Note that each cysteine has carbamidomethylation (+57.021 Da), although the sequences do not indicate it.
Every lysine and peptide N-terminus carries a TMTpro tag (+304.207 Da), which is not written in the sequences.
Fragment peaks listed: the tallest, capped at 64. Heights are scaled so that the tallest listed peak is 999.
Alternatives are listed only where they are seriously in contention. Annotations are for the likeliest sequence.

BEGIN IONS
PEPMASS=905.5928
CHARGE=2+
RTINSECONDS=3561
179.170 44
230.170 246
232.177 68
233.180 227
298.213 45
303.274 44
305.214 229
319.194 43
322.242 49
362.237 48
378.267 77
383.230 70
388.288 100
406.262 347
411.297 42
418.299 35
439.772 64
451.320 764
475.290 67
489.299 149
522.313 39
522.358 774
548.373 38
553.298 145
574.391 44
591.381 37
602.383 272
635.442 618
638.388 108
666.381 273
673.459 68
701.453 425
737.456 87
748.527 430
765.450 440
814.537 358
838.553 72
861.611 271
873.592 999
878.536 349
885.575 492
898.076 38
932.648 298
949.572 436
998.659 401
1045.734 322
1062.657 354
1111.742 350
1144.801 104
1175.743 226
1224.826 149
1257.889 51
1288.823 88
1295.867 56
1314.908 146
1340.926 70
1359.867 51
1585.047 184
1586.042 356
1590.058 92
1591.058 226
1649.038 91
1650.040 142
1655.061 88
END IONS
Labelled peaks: 298.213 -> internal LAL, 305.214 -> intact tag, 378.267 -> a1, 406.262 -> b1, 411.297 -> internal LALL, 451.320 -> y1, 489.299 -> b2-64, 522.358 -> y2, 553.298 -> b2, 602.383 -> b3-64, 635.442 -> y3, 638.388 -> a3, 666.381 -> b3, 701.453 -> b4-64, 737.456 -> a4, 748.527 -> y4, 765.450 -> b4, 814.537 -> b5-64, 861.611 -> y5, 873.592 -> precursor-64(2+), 878.536 -> b5, 885.575 -> b6-64, 932.648 -> y6, 949.572 -> b6, 998.659 -> b7-64, 1045.734 -> y7, 1062.657 -> b7, 1111.742 -> b8-64, 1144.801 -> y8, 1175.743 -> b8, 1224.826 -> b9-64, 1257.889 -> y9, 1288.823 -> b9, 1295.867 -> b10-64, 1340.926 -> y10-64, 1359.867 -> b10
Match: TM[+15.9949]LVLALLLAK
Assignment confidence: 99%
Mods: oxidation on M2
Chemical formula: C72[13C]14H154N14[15N]4O20S
Species: Homo sapiens

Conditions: The specimen is from Homo sapiens. The sample: material: cells; health: childhood B cell precursor acute lymphoblastic leukemia; extract: soluble protein after heat treatment; fraction: 56. Protein cleavage by trypsin. Data were collected with HCD fragmentation on Q Exactive HF.